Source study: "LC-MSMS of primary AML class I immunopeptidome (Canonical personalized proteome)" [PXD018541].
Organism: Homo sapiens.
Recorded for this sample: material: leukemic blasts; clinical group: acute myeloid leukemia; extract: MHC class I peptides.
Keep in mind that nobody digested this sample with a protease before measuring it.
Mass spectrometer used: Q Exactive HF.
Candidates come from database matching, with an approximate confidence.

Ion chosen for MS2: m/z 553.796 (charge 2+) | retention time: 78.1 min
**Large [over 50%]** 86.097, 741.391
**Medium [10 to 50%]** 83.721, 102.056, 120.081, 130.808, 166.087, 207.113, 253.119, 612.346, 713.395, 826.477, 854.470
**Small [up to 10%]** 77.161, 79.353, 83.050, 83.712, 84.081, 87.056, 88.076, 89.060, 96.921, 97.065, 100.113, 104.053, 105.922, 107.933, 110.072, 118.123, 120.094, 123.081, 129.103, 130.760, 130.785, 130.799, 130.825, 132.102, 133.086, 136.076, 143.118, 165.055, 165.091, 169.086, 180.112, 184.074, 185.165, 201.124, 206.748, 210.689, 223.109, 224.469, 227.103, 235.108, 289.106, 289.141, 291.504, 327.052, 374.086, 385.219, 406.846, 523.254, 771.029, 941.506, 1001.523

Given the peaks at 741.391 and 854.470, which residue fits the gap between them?
gap=113.079; residue=leucine or isoleucine (L/I); residue mass=113.084

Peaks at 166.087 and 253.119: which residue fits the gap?
It works out to 87.032, which fits serine (S) (residue mass 87.032).

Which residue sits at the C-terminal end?
The residue is phenylalanine (F).

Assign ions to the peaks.
| m/z | ion |
|---|---|
| 166.087 | y1 |
| 253.119 | y2 |
| 385.219 | b3 |
| 612.346 | b5 |
| 741.391 | b6 |
| 854.470 | b7 |
| 941.506 | b8 |
| 235.108 | y2-H2O |
| 713.395 | a6 |
| 826.477 | a7 |
| 201.124 | internal IS |
| 86.097 | Imm-L/I |
| 87.056 | Imm-N |
| 102.056 | Imm-E |
| 120.081 | Imm-F |

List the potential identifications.
#1 IRDLNEISF, 99%